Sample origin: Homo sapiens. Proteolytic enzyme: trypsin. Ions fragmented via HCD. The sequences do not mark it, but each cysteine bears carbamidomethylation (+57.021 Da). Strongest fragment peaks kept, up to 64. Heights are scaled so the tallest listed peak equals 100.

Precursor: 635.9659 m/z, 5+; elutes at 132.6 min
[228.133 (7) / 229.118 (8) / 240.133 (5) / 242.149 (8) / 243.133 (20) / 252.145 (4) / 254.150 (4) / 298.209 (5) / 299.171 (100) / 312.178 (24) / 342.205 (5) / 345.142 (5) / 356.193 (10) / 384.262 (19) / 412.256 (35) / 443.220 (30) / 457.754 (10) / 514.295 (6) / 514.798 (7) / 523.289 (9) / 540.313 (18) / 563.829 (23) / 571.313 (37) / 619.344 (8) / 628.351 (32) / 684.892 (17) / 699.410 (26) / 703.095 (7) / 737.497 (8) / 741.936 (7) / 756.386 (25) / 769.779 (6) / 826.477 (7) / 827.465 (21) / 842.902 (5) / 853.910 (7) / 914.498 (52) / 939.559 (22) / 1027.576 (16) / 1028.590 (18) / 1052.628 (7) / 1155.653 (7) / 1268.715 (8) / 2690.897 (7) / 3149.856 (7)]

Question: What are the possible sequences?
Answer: IANLQTDLSDGLRLIALLEVLSQKKMHR
Match confidence: 99%

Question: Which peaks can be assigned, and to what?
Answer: 312.178 [y2]; 443.220 [y3]; 571.313 [y4]; 699.410 [y5]; 827.465 [y6]; 914.498 [y7]; 457.754 [y7^2]; 1027.576 [y8]; 514.295 [y8^2]; 563.829 [y9^2]; 628.351 [y10^2]; 684.892 [y11^2]; 769.779 [y20^3]; 299.171 [b3]; 412.256 [b4]; 540.313 [b5]; 756.386 [b7]; 619.344 [y10-18^2]; 523.289 [b5-17]; 384.262 [a4]; 228.133 [internal NL]; 229.118 [internal DL]; 242.149 [internal LQ]; 243.133 [internal LE]; 342.205 [internal LEV]; 345.142 [internal QTD]; 356.193 [internal NLQ]; 514.798 [y8^2+i]

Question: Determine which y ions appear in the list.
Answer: y2, y3, y4, y5, y6, y7, y8, y9, y10, y11 and y20.

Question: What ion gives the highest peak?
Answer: The annotation at m/z 299.171 is b3, which stands for the first 3 residues (IAN), charge 1+.

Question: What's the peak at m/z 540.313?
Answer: Peak m/z 540.313 -> b5: the first 5 residues (IANLQ), charge 1+.